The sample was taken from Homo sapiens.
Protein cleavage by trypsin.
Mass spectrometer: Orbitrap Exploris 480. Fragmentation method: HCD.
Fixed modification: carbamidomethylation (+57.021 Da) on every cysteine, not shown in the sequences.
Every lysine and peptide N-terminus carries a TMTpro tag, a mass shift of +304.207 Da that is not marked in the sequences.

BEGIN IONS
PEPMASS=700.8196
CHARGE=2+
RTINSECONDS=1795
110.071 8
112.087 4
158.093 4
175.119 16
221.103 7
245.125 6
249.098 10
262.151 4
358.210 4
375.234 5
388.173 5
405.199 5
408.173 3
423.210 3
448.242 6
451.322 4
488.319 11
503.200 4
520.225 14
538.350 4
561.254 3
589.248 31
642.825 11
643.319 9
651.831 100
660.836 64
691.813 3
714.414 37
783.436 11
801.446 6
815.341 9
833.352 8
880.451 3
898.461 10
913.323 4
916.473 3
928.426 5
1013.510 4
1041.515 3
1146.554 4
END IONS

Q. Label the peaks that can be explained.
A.
175.119,y1
262.151,y2
375.234,y3
488.319,y4
158.093,y1-NH3
245.125,y2-NH3
358.210,y3-NH3
815.341,b4-H3PO4
928.426,b5-H3PO4
651.831,precursor-H3PO4++
691.813,precursor-H2O++
112.087,immonium R-NH3

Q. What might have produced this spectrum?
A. T(ph)MT(ph)DILSR, strong

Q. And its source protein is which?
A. Kynurenine/alpha-aminoadipate aminotransferase, mitochondrial (AADAT, Q8N5Z0), residues 21 to 28.

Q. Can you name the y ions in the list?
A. y1, y2, y3 and y4.